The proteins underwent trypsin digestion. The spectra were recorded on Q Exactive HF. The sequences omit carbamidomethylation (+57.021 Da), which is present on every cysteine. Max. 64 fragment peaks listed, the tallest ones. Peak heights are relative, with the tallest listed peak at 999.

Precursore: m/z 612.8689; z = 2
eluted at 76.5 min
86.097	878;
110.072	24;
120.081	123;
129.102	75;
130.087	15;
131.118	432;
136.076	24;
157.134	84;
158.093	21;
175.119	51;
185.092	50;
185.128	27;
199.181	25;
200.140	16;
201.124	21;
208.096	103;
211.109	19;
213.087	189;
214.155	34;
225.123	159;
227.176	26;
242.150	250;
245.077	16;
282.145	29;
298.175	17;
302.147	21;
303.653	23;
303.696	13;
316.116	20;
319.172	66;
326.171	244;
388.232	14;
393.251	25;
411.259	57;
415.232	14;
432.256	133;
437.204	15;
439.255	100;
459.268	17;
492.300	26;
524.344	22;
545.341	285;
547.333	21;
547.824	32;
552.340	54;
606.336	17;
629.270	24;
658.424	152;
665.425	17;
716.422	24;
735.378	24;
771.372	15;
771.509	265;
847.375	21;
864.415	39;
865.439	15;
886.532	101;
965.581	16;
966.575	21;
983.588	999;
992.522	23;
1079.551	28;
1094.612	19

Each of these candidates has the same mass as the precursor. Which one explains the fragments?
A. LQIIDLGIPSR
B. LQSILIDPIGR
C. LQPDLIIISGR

LQPDLIIISGR, listed as C. How many b and y ions does each candidate match? 4 for A, 4 for B and 10 for C.

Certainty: 99%
Identified fragments: 983.588 [y9], 86.097 [imm L/I], 545.341 [y5], 771.509 [y7], 242.150 [b2], 326.171 [int PDL], 213.087 [int PD], 225.123 [b2-NH3], 658.424 [y6], 432.256 [y4], 886.532 [y8], 439.255 [int PDLI], 319.172 [y3], 552.340 [int PDLII], 175.119 [y1], 185.092 [int PD-CO], 214.155 [a2], 492.300 [y9²⁺], 227.176 [int LI], 199.181 [int LI-CO], 158.093 [y1-NH3], 302.147 [y3-NH3], 201.124 [int IS], 1094.612 [y10-NH3], 665.425 [int PDLIII], 965.581 [y9-H2O], 437.204 [b4-NH3], 415.232 [y4-NH3]